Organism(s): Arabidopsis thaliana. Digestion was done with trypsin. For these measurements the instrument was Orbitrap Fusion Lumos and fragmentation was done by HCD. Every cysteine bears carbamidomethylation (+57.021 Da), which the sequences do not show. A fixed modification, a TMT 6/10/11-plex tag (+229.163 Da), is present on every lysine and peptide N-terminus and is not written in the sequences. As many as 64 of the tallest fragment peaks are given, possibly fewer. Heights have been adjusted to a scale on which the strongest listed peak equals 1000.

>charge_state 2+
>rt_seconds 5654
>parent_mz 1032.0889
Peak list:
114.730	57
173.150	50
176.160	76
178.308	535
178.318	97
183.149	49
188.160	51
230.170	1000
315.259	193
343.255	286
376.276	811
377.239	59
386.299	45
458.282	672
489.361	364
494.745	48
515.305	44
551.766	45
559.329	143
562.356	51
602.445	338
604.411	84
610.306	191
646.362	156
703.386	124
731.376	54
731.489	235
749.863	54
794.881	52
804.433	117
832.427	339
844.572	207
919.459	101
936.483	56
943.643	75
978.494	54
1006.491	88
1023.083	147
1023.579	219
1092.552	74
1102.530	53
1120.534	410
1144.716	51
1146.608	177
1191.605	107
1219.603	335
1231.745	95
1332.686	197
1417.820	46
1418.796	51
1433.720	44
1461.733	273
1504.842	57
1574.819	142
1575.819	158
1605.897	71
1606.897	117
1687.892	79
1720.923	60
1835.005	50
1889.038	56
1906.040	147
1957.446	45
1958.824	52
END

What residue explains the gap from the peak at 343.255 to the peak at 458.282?
The distance between the peaks is 115.027, which fits the residue mass of aspartate (D), 115.027.

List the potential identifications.
LDTSGESSNVLELIK [high]

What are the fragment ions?
376.276 = y(1) | 489.361 = y(2) | 602.445 = y(3) | 731.489 = y(4) | 844.572 = y(5) | 943.643 = y(6) | 1144.716 = y(8) | 1231.745 = y(9) | 1417.820 = y(11) | 1504.842 = y(12) | 1605.897 = y(13) | 1720.923 = y(14) | 343.255 = b(1) | 458.282 = b(2) | 559.329 = b(3) | 646.362 = b(4) | 703.386 = b(5) | 832.427 = b(6) | 919.459 = b(7) | 1006.491 = b(8) | 1120.534 = b(9) | 1219.603 = b(10) | 1332.686 = b(11) | 1461.733 = b(12) | 1574.819 = b(13) | 1687.892 = b(14) | 1102.530 = b(9)-H2O | 315.259 = a(1) | 804.433 = a(6) | 978.494 = a(8) | 1191.605 = a(10) | 1023.083 = prec-H2O²⁺ | 1023.579 = prec-NH3²⁺ | 230.170 = intact tag | 1575.819 = b(13) M+1 | 1606.897 = y(13) M+1